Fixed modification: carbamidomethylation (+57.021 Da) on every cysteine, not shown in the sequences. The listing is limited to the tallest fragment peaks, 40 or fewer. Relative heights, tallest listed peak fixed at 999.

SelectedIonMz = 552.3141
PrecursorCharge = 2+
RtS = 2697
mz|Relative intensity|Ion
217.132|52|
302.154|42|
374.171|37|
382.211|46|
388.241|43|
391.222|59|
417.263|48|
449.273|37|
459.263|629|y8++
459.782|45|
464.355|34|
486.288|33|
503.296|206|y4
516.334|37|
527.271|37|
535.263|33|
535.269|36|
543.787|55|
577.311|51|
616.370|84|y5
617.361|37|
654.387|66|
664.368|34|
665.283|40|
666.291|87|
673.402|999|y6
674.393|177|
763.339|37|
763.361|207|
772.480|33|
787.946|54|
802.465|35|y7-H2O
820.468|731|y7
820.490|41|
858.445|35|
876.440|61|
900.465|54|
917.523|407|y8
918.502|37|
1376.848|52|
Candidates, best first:
1. SVPFGLSQIR, 0.99
Modified residues: none
Formula: C50H82N14O14
Calculated mass: 1102.6135 Da
Error: +0.1 ppm
Bonds covered: 5 of 9
Protein match: Small ribosomal subunit protein uS13 (rps13, A0ABY6I0N7)
Residues: 51-60

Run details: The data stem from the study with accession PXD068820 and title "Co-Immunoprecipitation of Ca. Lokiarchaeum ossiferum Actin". The analysed material came from Candidatus Lokiarchaeum ossiferum. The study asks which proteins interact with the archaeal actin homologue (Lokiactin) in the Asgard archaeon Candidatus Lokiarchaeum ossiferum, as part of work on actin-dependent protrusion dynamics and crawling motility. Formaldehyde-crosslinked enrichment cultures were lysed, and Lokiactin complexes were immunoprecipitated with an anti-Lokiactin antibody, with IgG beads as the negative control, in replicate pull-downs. Sample details: material: formaldehyde-crosslinked cell lysate; treatment: anti-Lokiactin antibody pull-down; extract: immunoprecipitation, on-bead digest. Digestion was done with trypsin. Instrument used: timsTOF HT.